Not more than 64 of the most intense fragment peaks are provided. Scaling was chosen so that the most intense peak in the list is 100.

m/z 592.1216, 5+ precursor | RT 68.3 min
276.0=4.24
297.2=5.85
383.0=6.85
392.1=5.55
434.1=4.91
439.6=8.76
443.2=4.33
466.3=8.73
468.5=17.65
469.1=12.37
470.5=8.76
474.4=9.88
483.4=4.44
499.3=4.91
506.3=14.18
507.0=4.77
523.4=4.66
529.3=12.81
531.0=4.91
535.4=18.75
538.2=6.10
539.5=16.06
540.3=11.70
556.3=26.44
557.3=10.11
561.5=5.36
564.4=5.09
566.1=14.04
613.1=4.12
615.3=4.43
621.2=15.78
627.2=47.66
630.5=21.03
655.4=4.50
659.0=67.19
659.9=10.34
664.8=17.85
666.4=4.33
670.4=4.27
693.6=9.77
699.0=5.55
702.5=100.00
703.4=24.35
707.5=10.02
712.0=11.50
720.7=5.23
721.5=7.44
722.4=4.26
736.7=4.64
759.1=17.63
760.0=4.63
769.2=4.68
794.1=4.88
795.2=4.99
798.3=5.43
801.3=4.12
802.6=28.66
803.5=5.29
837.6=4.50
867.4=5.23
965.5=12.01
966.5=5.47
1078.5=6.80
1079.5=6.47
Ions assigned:
ion	m/z
y6	721.5
y8 2+ +PL	466.3
y11 2+ +N(+0.98)GR	630.5
y12 2+ +G	659.0
y13 2+ +S	702.5
y14 2+ +L	759.1
y14 3+	506.3
y15 2+ +S	802.6
y17 3+ +FQ	627.2
y18 3+ +I	664.8
y19 3+ +Q	707.5
b5	556.3
b8 +PPS	837.6
b9 +Q	965.5
b10 +I	1078.5
y13-H2O 2+	693.6
b13-H2O 2+	712.0
b5 M+1	557.3
y6 M+1	722.4
b9 M+1	966.5
ID: LLSQNPPSQIFQSLSGN(+0.98)GRPLQPLAHR - 0.90
Chemical formula: C130H210N40O39
Theoretical neutral mass: 2955.5679 Da
Explained intensity: 56%
Backbone bonds with an ion: 11 of 26
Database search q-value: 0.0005
Neutral mass: 2955.572 Da
Order not fixed by the main ion series: L1-N5, P6-S8, F11-Q12, N17-R19, P20-L21, Q22-R27

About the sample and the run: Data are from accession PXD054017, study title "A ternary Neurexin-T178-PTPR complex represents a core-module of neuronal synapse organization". The study covers Mus musculus and Rattus norvegicus. Brain or neuron membrane fractions solubilized in CL-91, affinity-purified, run briefly on SDS-PAGE, lanes cut in two sections, in-gel trypsin digest; nanoLC C18, acetic acid/acetonitrile gradient, Orbitrap Elite (CID top10) or Q Exactive HF-X (HCD top25), positive mode. Sample details: material: brain membrane fraction; treatment: affinity purification with anti-NRX1-3; method: Orbitrap Elite, CID top10. The proteins had been digested by trypsin. Fragmentation = CID. Fragment m/z values are accurate only to about 0.5.